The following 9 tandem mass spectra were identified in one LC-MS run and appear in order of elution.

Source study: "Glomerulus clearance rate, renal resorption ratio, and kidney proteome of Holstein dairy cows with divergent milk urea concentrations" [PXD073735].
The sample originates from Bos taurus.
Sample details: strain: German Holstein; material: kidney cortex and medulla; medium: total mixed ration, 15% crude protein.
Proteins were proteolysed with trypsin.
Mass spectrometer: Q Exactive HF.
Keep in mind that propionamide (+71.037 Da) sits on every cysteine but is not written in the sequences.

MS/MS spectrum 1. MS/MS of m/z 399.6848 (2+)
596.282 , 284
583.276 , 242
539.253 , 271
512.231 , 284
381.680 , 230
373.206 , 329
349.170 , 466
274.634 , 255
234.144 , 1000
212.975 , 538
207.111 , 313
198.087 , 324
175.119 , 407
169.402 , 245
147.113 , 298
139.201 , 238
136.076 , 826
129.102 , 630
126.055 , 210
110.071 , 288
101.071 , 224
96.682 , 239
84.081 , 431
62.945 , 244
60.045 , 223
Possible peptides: {"QSAYDSK": "99%"}
Fragment assignments:
| m/z | ion |
|---|---|
| 60.045 | immonium S |
| 84.081 | immonium K-NH3 |
| 101.071 | a1 |
| 129.102 | y1-H2O |
| 136.076 | immonium Y |
| 147.113 | y1 |
| 198.087 | b2-H2O |
| 234.144 | y2 |
| 349.170 | y3 |
| 512.231 | y4 |
| 583.276 | y5 |

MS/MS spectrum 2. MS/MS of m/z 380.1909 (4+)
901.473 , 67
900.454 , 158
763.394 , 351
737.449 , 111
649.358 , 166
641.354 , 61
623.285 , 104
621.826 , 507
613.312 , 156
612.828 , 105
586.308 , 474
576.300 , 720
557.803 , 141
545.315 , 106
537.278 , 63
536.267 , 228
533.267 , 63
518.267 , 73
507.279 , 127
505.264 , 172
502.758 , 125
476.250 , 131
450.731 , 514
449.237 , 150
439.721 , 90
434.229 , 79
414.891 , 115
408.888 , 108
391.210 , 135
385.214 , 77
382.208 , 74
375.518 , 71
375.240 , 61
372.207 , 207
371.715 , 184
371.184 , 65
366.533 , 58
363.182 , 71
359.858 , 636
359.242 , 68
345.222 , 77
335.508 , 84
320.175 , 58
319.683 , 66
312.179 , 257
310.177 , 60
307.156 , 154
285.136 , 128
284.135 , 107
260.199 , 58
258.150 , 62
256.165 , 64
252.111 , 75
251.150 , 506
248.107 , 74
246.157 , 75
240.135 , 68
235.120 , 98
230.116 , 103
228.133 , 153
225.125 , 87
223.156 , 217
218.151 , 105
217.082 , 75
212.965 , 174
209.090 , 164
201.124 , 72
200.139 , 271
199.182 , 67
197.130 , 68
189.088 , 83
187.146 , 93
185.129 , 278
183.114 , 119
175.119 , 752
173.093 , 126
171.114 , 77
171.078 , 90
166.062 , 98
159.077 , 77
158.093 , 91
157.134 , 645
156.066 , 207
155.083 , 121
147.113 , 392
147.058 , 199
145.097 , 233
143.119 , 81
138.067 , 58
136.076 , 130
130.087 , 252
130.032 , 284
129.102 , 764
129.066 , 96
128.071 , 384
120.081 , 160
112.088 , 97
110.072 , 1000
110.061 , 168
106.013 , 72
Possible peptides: {"CTAGTLHNLSHHR": "99%"}
Fragment assignments:
| m/z | ion |
|---|---|
| 110.072 | immonium H |
| 112.088 | immonium R-NH3 |
| 147.058 | a1 |
| 158.093 | y1-NH3 |
| 175.119 | y1 |
| 225.125 | y3^2 |
| 230.116 | TAG internal |
| 248.107 | a2 |
| 312.179 | y2 |
| 372.207 | y9^3 |
| 382.208 | y6^2 |
| 391.210 | y10^3 |
| 414.891 | y11^3 |
| 449.237 | y3 |
| 450.731 | y7^2 |
| 507.279 | y8^2 |
| 518.267 | y4-H2O |
| 536.267 | y4 |
| 557.803 | y9^2 |
| 586.308 | y10^2 |
| 612.828 | y11-H2O^2 |
| 613.312 | y11-NH3^2 |
| 621.826 | y11^2 |
| 649.358 | y5 |
| 763.394 | y6 |
| 900.454 | y7 |

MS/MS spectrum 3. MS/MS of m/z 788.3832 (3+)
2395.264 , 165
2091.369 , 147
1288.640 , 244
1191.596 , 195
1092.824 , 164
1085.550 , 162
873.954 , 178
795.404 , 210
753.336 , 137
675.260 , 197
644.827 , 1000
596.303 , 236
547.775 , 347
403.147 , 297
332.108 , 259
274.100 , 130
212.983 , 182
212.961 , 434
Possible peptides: {"(+42.01)-SSDASQGVVTTPPPPSM(+15.99)PHKER": "90%"}
Fragment assignments:
| m/z | ion |
|---|---|
| 332.108 | b3 |
| 403.147 | b4 |
| 547.775 | y9^2 |
| 596.303 | y10^2 |
| 644.827 | y11^2 |
| 675.260 | b7 |
| 795.404 | y14^2 |
| 1191.596 | y10 |
| 1288.640 | y11 |

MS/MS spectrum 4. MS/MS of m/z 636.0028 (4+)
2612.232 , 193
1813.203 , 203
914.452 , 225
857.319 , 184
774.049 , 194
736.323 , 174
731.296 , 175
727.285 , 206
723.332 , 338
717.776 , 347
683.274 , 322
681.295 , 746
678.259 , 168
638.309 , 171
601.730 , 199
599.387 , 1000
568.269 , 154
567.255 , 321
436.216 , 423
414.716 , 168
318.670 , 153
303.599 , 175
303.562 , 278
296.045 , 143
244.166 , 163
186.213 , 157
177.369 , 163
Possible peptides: {"GPPSHGGHMDDGGYSM(+15.99)NFNMSSSR": "85%"}
Fragment assignments:
| m/z | ion |
|---|---|
| 436.216 | y4 |
| 567.255 | y5 |
| 601.730 | b13^2 |
| 681.295 | y6 |
| 683.274 | b14^2 |
| 717.776 | b15-H2O^2 |
| 727.285 | y13^2 |
| 857.319 | b17^2 |

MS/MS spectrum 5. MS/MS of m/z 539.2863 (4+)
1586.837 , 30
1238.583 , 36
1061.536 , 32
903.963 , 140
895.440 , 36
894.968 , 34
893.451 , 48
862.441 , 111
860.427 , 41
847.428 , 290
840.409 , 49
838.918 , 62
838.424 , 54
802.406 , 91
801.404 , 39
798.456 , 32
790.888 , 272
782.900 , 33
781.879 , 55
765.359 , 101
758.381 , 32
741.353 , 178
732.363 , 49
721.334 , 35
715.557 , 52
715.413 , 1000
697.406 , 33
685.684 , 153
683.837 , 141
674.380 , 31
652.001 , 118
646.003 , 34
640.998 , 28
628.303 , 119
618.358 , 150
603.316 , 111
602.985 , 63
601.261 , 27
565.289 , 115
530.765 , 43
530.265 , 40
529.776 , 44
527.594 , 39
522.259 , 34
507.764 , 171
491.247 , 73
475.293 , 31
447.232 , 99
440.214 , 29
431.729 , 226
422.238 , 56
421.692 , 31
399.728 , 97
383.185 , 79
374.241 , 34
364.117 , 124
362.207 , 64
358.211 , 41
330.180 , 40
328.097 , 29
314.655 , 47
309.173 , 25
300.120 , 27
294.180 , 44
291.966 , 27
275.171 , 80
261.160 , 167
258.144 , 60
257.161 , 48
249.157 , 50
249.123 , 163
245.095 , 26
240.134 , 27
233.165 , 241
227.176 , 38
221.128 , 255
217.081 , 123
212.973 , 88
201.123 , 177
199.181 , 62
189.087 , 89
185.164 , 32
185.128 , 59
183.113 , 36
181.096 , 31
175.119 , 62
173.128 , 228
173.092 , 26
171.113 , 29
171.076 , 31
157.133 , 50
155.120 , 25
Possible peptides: {"VTFLLVDKETDKHHSEQK": "99%"}
Fragment assignments:
| m/z | ion |
|---|---|
| 173.128 | a2 |
| 183.113 | b2-H2O |
| 201.123 | b2 |
| 257.161 | y2-H2O |
| 258.144 | y2-NH3 |
| 275.171 | y2 |
| 314.655 | y5^2 |
| 330.180 | b3-H2O |
| 362.207 | TFL internal |
| 374.241 | FLL internal |
| 383.185 | y6^2 |
| 447.232 | y7^2 |
| 475.293 | TFLL internal |
| 491.247 | y4 |
| 527.594 | y13^3 |
| 565.289 | y14^3 |
| 602.985 | y15^3 |
| 603.316 | y15^3 isotope |
| 628.303 | y5 |
| 652.001 | y16^3 |
| 683.837 | y11^2 |
| 685.684 | y17^3 |
| 741.353 | y12^2 |
| 765.359 | y6 |
| 781.879 | y13-H2O^2 |
| 790.888 | y13^2 |
| 838.424 | y14-H2O^2 |
| 838.918 | y14-NH3^2 |
| 847.428 | y14^2 |
| 893.451 | y7 |
| 894.968 | y15-H2O^2 |
| 903.963 | y15^2 |
| 1238.583 | y10 |

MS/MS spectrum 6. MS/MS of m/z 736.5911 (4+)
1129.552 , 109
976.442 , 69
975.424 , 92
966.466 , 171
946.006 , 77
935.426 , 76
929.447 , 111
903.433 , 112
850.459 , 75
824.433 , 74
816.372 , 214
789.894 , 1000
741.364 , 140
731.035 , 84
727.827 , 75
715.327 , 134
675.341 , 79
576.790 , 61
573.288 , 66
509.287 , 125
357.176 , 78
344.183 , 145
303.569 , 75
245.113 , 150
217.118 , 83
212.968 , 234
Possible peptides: {"SGASGPENFQVGSM(+15.99)PPAQQQITSGQMHR": "90%"}
Fragment assignments:
| m/z | ion |
|---|---|
| 715.327 | y6 |
| 741.364 | y13^2 |
| 789.894 | y14^2 |
| 816.372 | y7 |
| 903.433 | y17-CH4SO^2 |
| 929.447 | y8 |
| 935.426 | y17^2 |
| 975.424 | b10 |
| 976.442 | y18-NH3^2 |

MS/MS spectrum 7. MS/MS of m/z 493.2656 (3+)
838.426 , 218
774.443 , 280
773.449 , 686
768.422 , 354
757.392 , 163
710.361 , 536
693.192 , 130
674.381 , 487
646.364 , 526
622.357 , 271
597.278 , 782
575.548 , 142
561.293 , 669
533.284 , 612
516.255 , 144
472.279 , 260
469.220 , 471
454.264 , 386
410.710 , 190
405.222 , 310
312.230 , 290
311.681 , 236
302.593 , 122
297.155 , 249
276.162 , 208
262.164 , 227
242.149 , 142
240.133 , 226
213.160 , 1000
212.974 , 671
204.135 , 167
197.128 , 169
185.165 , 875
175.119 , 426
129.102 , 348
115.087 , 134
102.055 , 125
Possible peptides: {"EKLTPAQLQFM(+15.99)R": "99%"}
Fragment assignments:
| m/z | ion |
|---|---|
| 102.055 | a1 |
| 175.119 | y1 |
| 240.133 | b2-H2O |
| 276.162 | b5-H2O^2 |
| 297.155 | PAQ internal |
| 311.681 | b6-H2O^2 |
| 405.222 | y3-CH4SO |
| 454.264 | b4-H2O |
| 469.220 | y3 |
| 472.279 | b4 |
| 533.284 | y4-CH4SO |
| 597.278 | y4 |
| 622.357 | b6-H2O |
| 646.364 | y5-CH4SO |
| 710.361 | y5 |
| 768.422 | b7 |
| 838.426 | y6 |
Likely interfering peptide: LVVLGSGGVGK [z=2] - y2 204.135, b2 213.160, b3 312.230, y7 561.293, y8 674.381, y9 773.449

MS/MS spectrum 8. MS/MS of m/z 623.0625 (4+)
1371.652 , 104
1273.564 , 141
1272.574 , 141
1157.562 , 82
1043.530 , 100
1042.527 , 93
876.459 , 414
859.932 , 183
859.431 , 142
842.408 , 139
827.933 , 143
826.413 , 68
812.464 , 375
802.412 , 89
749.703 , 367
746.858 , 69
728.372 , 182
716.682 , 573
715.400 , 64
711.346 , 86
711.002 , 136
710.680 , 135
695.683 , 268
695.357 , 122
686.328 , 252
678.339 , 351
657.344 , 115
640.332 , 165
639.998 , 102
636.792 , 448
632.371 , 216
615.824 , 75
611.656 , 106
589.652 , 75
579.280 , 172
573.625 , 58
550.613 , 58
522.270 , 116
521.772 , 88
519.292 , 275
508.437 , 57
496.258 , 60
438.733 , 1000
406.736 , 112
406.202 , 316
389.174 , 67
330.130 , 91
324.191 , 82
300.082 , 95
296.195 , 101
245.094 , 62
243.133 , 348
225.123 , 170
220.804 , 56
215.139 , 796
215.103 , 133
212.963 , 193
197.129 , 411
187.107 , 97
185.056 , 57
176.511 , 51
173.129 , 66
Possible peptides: {"ELVDDSINNVRKDDPM(+15.99)LLSSGR": "90%"}
Fragment assignments:
| m/z | ion |
|---|---|
| 187.107 | VD-CO internal |
| 215.103 | VD internal |
| 215.139 | a2 |
| 225.123 | b2-H2O |
| 243.133 | b2 |
| 245.094 | PM(+15.99) internal |
| 324.191 | b3-H2O |
| 330.130 | VDD internal |
| 389.174 | y4-NH3 |
| 406.202 | y4 |
| 406.736 | y8-CH4SO^2 |
| 438.733 | y8^2 |
| 519.292 | y5 |
| 632.371 | y6 |
| 639.998 | y17^3 |
| 640.332 | y17^3 isotope |
| 678.339 | y18^3 |
| 716.682 | y19^3 |
| 749.703 | y20^3 |
| 802.412 | y14^2 |
| 812.464 | y8-CH4SO |
| 859.431 | y15^2 |
| 859.932 | y15^2 isotope |
| 876.459 | y8 |
| 1042.527 | b18^2 |

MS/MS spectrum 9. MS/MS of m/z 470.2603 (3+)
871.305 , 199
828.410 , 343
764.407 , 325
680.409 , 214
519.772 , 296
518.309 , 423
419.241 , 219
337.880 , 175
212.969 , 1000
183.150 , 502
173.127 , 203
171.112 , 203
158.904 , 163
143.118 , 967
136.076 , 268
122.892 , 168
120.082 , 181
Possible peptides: {"GLSIPIYM(+15.99)VFPR": "90%"}
Fragment assignments:
| m/z | ion |
|---|---|
| 120.082 | immonium F |
| 136.076 | immonium Y |
| 143.118 | a2 |
| 171.112 | b2 |
| 419.241 | y3 |
| 518.309 | y4 |
| 519.772 | y8^2 |
| 764.407 | y6-CH4SO |
| 828.410 | y6 |